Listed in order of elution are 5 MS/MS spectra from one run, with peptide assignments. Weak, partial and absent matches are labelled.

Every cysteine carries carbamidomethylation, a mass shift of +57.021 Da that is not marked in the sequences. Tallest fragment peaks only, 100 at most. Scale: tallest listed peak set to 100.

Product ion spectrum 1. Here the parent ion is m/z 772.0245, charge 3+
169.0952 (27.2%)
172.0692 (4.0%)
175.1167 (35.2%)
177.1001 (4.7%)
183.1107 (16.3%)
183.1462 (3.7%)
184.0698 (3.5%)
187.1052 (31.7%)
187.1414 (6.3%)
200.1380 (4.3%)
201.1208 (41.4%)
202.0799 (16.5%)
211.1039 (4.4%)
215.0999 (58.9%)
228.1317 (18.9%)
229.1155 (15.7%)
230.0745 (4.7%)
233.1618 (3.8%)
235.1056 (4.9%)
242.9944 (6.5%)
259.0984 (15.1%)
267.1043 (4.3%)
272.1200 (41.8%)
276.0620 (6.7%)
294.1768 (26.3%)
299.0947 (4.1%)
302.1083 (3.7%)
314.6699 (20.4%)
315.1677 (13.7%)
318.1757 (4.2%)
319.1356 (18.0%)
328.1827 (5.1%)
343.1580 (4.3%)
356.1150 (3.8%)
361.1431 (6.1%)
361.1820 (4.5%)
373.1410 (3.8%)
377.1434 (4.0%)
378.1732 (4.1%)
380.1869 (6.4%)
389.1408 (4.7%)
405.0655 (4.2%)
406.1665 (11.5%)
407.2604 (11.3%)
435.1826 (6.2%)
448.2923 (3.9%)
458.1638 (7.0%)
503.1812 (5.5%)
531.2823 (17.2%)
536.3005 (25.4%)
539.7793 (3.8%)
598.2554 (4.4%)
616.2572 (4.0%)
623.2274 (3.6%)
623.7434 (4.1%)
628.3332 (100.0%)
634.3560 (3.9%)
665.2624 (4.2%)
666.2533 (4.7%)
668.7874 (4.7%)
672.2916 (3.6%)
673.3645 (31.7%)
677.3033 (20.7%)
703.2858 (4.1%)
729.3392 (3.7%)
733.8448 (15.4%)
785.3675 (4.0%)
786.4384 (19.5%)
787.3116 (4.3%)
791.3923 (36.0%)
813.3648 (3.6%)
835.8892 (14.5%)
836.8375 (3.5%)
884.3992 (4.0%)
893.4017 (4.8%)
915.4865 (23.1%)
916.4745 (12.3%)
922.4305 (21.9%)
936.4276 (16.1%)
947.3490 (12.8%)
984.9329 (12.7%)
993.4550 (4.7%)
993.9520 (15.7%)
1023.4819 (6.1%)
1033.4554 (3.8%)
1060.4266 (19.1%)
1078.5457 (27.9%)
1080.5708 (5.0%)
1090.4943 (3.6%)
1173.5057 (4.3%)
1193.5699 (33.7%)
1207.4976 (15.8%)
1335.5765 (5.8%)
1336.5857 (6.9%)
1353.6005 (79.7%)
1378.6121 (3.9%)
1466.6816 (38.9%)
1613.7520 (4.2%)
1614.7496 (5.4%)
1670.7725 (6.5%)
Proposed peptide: VDLNSN[Deamidated]GFICDYELHELFK - 0.60; alternatively VDLN[Deamidated]SNGFICDYELHELFK - 0.30; alternatively VDLNSNGFICDYELHELFK picked at isotope +1 - 0.10
Protein: Plastin-3 (PLS3, P13797); Location: 24-42; Taxon: Homo sapiens
Fragment assignments (best match): 184.0698: int(NS-H2O); 187.1052: a2; 200.1380: int(LN-CO); 201.1208: int(DL-CO); 202.0799: int(NS); 215.0999: b2; 228.1317: int(LN); 229.1155: int(DL); 267.1043: int(HE); 276.0620: int(CD); 294.1768: y2; 318.1757: int(GFI); 328.1827: b3; 343.1580: int(DLN); 380.1869: int(ELH); 407.2604: y3; 536.3005: y4; 539.7793: y8++; 668.7874: y10-NH3++; 673.3645: y5; 677.3033: y10++; 733.8448: y11++; 786.4384: y6; 835.8892: y13++; 884.3992: y14-H2O++; 893.4017: y14++; 915.4865: y7; 984.9329: y16-H2O++; 1078.5457: y8; 1193.5699: y9; 1353.6005: y10; 1466.6816: y11; 1613.7520: y12; 1614.7496: y12 isotope; 1670.7725: y13

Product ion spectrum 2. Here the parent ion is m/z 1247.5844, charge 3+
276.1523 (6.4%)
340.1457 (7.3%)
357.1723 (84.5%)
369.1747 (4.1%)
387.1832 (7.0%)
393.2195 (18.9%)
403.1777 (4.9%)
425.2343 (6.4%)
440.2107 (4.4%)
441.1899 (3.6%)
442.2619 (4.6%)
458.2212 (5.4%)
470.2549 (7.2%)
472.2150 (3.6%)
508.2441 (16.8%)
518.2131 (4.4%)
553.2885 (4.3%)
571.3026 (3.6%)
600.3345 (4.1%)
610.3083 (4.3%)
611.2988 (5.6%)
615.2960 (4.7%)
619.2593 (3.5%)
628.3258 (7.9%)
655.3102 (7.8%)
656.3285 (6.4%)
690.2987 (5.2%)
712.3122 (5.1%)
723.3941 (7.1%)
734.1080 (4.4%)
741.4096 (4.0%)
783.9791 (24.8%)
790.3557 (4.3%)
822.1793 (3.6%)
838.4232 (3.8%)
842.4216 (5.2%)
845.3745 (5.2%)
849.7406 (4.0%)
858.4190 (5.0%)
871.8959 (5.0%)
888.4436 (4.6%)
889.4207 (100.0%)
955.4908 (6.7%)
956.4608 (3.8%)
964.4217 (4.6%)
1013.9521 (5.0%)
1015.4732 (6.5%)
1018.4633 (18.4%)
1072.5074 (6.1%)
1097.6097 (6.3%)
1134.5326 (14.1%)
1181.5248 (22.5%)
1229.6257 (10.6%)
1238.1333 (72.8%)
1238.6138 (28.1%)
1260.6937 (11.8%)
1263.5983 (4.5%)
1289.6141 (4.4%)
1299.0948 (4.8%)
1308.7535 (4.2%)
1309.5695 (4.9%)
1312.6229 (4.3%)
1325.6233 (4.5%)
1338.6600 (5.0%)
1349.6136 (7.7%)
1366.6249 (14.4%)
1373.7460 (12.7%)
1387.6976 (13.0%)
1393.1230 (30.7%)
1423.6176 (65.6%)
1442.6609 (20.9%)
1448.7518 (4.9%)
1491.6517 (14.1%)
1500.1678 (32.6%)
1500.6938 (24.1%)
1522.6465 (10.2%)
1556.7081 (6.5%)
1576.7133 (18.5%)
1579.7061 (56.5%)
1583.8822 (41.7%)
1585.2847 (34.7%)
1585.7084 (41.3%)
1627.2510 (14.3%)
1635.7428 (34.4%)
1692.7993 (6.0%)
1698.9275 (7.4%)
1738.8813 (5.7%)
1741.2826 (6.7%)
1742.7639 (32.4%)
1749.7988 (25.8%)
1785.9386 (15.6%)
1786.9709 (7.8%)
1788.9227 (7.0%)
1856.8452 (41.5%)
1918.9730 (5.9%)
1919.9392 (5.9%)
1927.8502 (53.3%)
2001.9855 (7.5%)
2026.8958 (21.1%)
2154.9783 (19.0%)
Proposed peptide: IQDLTGLDVSTAEELQVANYGVGGQYEPHFDFAR picked at isotope +1 - 0.90
Mods: none; Theoretical neutral mass: 3738.7802 Da; Protein: Prolyl 4-hydroxylase subunit alpha-1 (P4HA1, P13674); Location: 401-434; Taxon: Homo sapiens; Residues whose order the peaks leave open: I1-Q2, A12-E14, A18-N19, G21-V22, P28-H29, F32-R34
Fragment assignments: 340.1457: b3-NH3; 357.1723: b3; 387.1832: int(DLTG); 393.2195: y3; 403.1777: int(DVST); 442.2619: a4; 458.2212: int(QDLT); 470.2549: b4; 508.2441: y4; 553.2885: b5-H2O; 571.3026: b5; 610.3083: b6-H2O; 611.2988: b6-NH3; 628.3258: b6; 655.3102: y5; 712.3122: y12++; 723.3941: b7-H2O; 741.4096: b7; 790.3557: y14++; 838.4232: b8-H2O; 871.8959: y15++; 889.4207: y7; 955.4908: b9; 964.4217: y17++; 1013.9521: y18++; 1018.4633: y8; 1134.5326: y20++; 1181.5248: y9; 1299.0948: y23++; 1309.5695: y10; 1325.6233: b13-H2O; 1349.6136: y24++; 1393.1230: y25++; 1423.6176: y12; 1442.6609: y26++; 1491.6517: y27-NH3++; 1500.1678: y27++; 1556.7081: y28++; 1576.7133: y29-NH3++; 1579.7061: y14; 1627.2510: y30-NH3++; 1635.7428: y30++; 1741.2826: y32-NH3++; 1742.7639: y15; 1749.7988: y32++; 1927.8502: y17; 2026.8958: y18; 2154.9783: y19

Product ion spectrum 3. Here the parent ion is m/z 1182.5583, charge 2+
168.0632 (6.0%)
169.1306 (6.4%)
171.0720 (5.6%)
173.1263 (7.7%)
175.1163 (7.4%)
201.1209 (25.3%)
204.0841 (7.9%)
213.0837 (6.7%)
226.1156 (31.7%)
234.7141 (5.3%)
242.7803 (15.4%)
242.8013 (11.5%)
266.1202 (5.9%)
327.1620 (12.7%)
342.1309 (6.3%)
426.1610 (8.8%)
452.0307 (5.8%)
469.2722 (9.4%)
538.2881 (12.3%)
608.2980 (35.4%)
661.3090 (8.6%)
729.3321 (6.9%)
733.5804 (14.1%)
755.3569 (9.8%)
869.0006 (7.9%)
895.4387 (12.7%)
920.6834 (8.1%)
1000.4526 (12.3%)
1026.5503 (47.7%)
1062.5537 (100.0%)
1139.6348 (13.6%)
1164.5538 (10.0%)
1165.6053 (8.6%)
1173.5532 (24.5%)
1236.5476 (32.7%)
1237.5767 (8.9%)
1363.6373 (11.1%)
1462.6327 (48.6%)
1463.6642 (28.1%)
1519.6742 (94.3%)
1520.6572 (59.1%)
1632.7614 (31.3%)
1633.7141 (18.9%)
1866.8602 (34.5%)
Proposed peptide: PQTGLSFLGPEPEDLEDLYSR picked at isotope +1 - 0.90
Mods: none; Theoretical neutral mass: 2362.1329 Da; Protein: 26S proteasome regulatory subunit 6B (PSMC4, P43686); Location: 23-43; Taxon: Homo sapiens; Residues whose order the peaks leave open: P1-Q2, G4-L5, S6-F7, P10-E11, P12-D14, L15-D17, L18-S20
Fragment assignments: 175.1163: y1; 226.1156: b2; 327.1620: b3; 538.2881: y4; 895.4387: y7; 1173.5532: precursor-NH3++; 1236.5476: y10; 1462.6327: y12; 1519.6742: y13; 1632.7614: y14; 1866.8602: y16

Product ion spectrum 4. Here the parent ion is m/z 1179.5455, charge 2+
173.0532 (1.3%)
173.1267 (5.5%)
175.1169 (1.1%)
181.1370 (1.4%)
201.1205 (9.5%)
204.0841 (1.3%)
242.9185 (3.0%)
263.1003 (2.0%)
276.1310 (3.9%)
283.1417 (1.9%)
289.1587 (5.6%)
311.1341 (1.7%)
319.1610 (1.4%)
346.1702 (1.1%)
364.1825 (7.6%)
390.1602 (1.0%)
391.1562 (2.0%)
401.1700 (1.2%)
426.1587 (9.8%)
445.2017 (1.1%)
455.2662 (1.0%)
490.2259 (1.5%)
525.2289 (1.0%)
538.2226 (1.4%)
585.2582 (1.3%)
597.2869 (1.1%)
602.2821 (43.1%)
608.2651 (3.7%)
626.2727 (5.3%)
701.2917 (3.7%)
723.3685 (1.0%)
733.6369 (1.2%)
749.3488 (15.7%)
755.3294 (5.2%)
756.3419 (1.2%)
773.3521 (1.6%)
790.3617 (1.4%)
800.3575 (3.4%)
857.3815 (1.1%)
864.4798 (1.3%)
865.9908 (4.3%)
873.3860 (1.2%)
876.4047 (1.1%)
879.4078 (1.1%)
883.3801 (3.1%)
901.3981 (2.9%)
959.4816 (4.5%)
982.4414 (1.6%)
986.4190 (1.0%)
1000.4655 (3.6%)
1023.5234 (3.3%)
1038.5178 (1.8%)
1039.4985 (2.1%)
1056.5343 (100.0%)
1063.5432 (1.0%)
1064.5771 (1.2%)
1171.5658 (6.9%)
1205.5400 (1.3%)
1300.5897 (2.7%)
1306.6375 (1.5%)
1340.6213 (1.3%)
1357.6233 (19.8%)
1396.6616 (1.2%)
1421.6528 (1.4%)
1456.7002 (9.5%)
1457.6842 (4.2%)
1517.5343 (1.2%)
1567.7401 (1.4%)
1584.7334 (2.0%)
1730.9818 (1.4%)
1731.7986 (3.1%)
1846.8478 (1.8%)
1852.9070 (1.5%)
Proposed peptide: TVYFDFQVGEDPPLFPSENR picked at isotope +1 - 0.90
Mods: none; Theoretical neutral mass: 2356.1012 Da; Protein: Transmembrane emp24 domain-containing protein 7 (TMED7, Q9Y3B3); Location: 121-140; Taxon: Homo sapiens; Residues whose order the peaks leave open: T1-V2, G9-E10, P13-L14, P16-E18
Fragment assignments: 173.1267: a2; 175.1169: y1; 201.1205: b2; 263.1003: int(FD); 276.1310: int(FQ); 283.1417: int(YF-CO); 289.1587: y2; 311.1341: int(YF); 346.1702: b3-H2O; 364.1825: b3; 391.1562: int(DFQ); 401.1700: y3-NH3; 426.1587: int(YFD); 490.2259: int(DFQV); 525.2289: int(VYFD); 538.2226: int(FDFQ); 585.2582: y5-NH3; 602.2821: y5; 608.2651: b5-H2O; 626.2727: b5; 749.3488: y6; 755.3294: b6-H2O; 883.3801: b7-H2O; 901.3981: b7; 959.4816: y8; 1000.4655: b8; 1038.5178: y9-H2O; 1056.5343: y9; 1171.5658: y10; 1357.6233: y12; 1456.7002: y13; 1584.7334: y14; 1731.7986: y15; 1846.8478: y16

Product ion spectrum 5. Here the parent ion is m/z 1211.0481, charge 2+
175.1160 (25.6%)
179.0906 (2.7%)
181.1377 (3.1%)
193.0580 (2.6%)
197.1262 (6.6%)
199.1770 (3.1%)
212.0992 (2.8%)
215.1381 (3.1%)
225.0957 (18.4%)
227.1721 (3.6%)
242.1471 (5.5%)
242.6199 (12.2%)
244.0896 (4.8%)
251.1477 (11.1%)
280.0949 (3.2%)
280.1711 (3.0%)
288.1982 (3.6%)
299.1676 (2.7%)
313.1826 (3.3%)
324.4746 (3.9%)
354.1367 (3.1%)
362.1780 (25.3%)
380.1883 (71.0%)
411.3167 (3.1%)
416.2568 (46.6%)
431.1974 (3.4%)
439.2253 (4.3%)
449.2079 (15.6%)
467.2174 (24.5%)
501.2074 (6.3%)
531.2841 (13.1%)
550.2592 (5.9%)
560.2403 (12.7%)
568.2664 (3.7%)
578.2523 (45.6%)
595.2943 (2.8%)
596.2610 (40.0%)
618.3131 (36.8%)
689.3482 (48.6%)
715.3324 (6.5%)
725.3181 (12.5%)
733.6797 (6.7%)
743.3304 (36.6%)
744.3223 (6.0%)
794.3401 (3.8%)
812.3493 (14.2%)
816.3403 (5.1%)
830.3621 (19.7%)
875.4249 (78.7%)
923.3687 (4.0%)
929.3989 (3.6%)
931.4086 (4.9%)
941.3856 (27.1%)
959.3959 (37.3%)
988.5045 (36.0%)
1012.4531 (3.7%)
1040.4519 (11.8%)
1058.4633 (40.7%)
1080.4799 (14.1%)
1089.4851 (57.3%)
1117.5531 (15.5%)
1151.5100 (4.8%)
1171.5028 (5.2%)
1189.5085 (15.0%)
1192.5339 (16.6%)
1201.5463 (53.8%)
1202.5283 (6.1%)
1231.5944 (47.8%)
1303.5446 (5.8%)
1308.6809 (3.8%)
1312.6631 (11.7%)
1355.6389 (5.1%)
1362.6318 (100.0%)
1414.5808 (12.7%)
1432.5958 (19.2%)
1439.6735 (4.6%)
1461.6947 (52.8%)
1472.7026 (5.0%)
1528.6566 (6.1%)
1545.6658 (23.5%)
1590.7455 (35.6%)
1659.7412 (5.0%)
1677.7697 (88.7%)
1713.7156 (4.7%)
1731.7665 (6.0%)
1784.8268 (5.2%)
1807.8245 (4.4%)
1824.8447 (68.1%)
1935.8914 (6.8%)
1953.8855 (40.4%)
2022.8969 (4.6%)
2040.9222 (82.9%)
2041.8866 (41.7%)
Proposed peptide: ELHSEFSEVMNEIWASDQIR picked at isotope +1 - 0.90
Mods: none; Theoretical neutral mass: 2419.1114 Da; Protein: Trifunctional enzyme subunit alpha, mitochondrial (HADHA, P40939); Location: 67-86; Taxon: Homo sapiens; Residues whose order the peaks leave open: E1-L2
Fragment assignments: 175.1160: y1; 215.1381: a2; 225.0957: int(HS); 242.1471: int(QI); 244.0896: int(NE); 251.1477: int(LH); 288.1982: y2; 354.1367: int(HSE); 362.1780: b3-H2O; 380.1883: b3; 416.2568: y3; 439.2253: a4; 449.2079: b4-H2O; 467.2174: b4; 531.2841: y4; 568.2664: a5; 578.2523: b5-H2O; 596.2610: b5; 618.3131: y5; 689.3482: y6; 715.3324: a6; 725.3181: b6-H2O; 743.3304: b6; 812.3493: b7-H2O; 830.3621: b7; 875.4249: y7; 931.4086: a8; 941.3856: b8-H2O; 959.3959: b8; 988.5045: y8; 1012.4531: y17-NH3++; 1040.4519: b9-H2O; 1058.4633: b9; 1080.4799: y18-H2O++; 1089.4851: y18++; 1117.5531: y9; 1171.5028: b10-H2O; 1189.5085: b10; 1201.5463: precursor-H2O++; 1231.5944: y10; 1303.5446: b11; 1362.6318: y11; 1414.5808: b12-H2O; 1432.5958: b12; 1461.6947: y12; 1528.6566: b13-NH3; 1545.6658: b13; 1590.7455: y13; 1659.7412: y14-H2O; 1677.7697: y14; 1713.7156: b14-H2O; 1731.7665: b14; 1807.8245: y15-NH3; 1824.8447: y15; 1935.8914: y16-H2O; 1953.8855: y16; 2022.8969: y17-H2O; 2040.9222: y17

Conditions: The biological material was derived from Homo sapiens. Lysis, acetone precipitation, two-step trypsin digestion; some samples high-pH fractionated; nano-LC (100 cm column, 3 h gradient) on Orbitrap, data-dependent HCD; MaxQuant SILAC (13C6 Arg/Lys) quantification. Sample details: strain: HCA2-hTert; material: primary fibroblasts; genotype: wild type; treatment: heavy SILAC labeling (13C6 Arg, 13C6 Lys); time: 4 days of labeling; medium: SILAC MEM with 15% dialyzed FBS; setting: confluent quiescent culture; fraction: 5. Proteins were proteolysed with trypsin. Fragmentation: HCD.